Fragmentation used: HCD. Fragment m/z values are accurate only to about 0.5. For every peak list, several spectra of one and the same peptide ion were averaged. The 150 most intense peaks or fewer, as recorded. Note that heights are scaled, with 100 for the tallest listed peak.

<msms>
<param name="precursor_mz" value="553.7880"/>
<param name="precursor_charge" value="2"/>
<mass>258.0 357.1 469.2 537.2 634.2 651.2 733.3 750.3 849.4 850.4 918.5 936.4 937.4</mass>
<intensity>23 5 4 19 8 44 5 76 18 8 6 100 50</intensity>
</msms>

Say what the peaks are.
* 537.2 = y5
* 651.2 = y6
* 750.3 = y7
* 849.4 = y8
* 936.4 = y9
* 469.2 = y9(2+)
* 258.0 = b3
* 357.1 = b4
* 634.2 = y6-NH3
* 733.3 = y7-NH3
* 918.5 = y9-H2O
* 850.4 = y8 isotope
* 937.4 = y9 isotope

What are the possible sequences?
AVSVVNSSSEK
Conf.: almost certain

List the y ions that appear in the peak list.
y5, y6, y7, y8 and y9.

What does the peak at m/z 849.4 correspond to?
At m/z 849.4: y8, corresponding to the last 8 residues (VVNSSSEK), charge 1+.

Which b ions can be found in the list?
b3 and b4.